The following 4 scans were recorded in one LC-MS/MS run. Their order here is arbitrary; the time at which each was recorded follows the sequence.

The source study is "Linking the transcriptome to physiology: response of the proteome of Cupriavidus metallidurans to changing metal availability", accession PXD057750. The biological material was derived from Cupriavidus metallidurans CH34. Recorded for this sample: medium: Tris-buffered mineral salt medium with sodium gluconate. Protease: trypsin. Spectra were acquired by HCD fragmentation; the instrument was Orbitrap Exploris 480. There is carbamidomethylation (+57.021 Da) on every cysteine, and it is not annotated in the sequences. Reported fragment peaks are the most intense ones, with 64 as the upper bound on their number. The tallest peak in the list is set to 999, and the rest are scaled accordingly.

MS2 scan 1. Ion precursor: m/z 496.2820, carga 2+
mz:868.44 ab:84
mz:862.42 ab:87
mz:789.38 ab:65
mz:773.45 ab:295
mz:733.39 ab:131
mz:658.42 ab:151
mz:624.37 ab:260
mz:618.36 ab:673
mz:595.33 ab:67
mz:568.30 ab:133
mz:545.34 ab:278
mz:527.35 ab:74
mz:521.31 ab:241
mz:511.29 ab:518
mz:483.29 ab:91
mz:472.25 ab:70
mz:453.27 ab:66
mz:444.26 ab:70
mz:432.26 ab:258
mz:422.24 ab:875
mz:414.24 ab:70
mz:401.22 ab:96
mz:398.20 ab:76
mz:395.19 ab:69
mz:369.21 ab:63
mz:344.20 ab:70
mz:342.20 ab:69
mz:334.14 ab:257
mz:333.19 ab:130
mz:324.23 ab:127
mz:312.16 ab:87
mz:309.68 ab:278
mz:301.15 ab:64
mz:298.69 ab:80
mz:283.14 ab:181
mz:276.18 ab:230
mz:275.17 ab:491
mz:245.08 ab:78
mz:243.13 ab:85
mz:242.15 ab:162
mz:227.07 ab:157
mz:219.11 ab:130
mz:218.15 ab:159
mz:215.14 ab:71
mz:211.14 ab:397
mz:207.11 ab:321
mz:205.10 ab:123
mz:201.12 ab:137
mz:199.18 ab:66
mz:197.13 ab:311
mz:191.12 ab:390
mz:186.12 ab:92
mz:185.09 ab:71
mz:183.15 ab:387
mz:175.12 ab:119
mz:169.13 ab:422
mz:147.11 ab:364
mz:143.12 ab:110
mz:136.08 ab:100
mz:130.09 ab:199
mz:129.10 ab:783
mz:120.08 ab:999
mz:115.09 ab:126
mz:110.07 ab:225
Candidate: AFDLLVTGR 99%
Peak labels: imm. F (120.08), y1 (175.12), a2 (191.12), b2 (219.11), y3 (333.19), b3 (334.14), int(DLL) (342.20), y4 (432.26), y5 (545.34), y6 (658.42), y7 (773.45)
Retention time: 85.9 min

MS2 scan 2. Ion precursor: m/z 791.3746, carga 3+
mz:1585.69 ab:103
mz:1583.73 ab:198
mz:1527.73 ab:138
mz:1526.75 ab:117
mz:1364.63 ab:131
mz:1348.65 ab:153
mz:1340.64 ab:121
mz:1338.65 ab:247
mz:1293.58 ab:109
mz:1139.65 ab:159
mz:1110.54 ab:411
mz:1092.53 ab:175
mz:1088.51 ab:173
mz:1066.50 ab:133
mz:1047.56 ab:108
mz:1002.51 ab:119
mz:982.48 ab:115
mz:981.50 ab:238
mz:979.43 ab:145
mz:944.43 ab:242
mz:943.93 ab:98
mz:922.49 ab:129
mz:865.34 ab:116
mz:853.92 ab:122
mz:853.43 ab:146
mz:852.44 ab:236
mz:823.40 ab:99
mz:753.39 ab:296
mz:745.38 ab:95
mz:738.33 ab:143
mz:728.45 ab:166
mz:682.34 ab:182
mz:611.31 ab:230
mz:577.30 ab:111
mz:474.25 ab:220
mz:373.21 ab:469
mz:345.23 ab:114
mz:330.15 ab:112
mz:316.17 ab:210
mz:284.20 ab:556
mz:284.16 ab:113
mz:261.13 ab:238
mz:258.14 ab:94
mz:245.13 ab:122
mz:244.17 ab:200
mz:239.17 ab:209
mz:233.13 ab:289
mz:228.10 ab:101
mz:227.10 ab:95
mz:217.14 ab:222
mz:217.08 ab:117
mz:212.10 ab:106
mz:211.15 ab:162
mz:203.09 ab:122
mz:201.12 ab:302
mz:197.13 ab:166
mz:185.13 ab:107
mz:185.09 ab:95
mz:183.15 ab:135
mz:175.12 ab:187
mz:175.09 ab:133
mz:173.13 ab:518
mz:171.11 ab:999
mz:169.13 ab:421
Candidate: VALMASSEGGMDIEEVAAHTPEK 99%
Peak labels: b2 (171.11), y2-H2O (258.14), b3 (284.20), int(ALM) (316.17), y3 (373.21), y4 (474.25), y5 (611.31), y7 (753.39), y8 (852.44), y18(2+) (943.93), y19(2+) (979.43), y9 (981.50), y10-H2O (1092.53), y10 (1110.54), y12 (1338.65), y15 (1583.73)
Retention time: 94.5 min

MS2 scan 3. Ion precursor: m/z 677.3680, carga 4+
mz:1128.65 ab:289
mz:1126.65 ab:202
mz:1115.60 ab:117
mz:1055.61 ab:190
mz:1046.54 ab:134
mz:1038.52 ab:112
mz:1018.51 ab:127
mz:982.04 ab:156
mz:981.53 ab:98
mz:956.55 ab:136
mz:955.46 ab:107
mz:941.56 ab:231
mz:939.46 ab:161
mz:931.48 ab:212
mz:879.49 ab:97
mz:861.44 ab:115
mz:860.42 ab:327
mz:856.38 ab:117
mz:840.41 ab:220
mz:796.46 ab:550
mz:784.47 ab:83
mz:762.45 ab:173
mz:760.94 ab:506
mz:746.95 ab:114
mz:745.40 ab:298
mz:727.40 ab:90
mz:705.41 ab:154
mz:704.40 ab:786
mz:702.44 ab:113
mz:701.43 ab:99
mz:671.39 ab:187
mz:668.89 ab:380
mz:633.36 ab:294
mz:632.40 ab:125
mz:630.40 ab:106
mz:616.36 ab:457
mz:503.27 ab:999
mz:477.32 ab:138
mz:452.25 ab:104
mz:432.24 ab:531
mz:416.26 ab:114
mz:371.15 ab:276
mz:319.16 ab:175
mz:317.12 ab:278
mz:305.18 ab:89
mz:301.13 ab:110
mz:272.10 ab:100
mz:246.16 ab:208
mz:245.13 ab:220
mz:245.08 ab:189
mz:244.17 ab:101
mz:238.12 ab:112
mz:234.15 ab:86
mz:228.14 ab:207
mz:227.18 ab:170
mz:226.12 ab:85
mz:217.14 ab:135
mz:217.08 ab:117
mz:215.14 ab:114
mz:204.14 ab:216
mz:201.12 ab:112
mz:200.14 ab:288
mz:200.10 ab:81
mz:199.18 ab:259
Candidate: LLIHPNQVGGVHAALAPSADELAWAR 99%
Peak labels: a2 (199.18), int(QV-CO) (200.14), int(DE-CO) (217.08), b2 (227.18), int(QV) (228.14), int(DE) (245.08), y2 (246.16), y3 (432.24), b4 (477.32), y4 (503.27), y5 (616.36), b12(2+) (633.36), b13(2+) (668.89), b6-NH3 (671.39), b14(2+) (704.40), y6-H2O (727.40), y6 (745.40), b15(2+) (760.94), b16(2+) (796.46), y7 (860.42), b18-H2O(2+) (879.49), b20(2+) (981.53), b20(2+) 13C (982.04), y9 (1018.51), b11 (1128.65)
Retention time: 104.5 min

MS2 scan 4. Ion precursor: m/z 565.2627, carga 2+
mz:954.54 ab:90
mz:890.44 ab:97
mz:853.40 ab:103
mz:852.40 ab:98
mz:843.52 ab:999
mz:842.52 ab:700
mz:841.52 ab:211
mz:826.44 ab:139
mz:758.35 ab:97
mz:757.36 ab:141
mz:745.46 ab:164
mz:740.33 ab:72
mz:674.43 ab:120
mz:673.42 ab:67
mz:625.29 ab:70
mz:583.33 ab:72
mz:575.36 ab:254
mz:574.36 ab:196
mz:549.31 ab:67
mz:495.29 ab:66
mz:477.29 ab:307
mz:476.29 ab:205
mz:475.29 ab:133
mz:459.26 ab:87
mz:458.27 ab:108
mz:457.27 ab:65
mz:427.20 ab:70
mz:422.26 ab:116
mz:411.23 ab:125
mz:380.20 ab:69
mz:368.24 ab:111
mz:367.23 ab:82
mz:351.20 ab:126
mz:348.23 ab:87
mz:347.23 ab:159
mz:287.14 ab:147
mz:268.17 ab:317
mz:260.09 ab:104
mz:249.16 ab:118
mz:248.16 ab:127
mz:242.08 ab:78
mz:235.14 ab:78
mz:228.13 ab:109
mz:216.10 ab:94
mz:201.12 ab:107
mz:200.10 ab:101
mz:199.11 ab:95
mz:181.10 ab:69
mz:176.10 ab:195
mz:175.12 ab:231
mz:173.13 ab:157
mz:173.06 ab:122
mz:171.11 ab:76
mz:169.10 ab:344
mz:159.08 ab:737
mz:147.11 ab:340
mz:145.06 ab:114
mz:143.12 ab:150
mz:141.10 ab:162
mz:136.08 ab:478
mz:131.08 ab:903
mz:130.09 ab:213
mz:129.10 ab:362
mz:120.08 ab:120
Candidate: DGSINTMYTK 99%
Peak labels: y1-H2O (129.10), y1-NH3 (130.09), imm. Y (136.08), a2 (145.06), y1 (147.11), b2 (173.06), b3-H2O (242.08), y2 (248.16), b3 (260.09), y3 (411.23), y6-NH3 (740.33), y6 (757.36)
Probable co-eluting peptide: SAQPAVVQSLK (2+, m/z 564.32): b2 (159.08), b3 (287.14), y4 (475.29), y5 (574.36), y8 (841.52)
Retention time: 42.6 min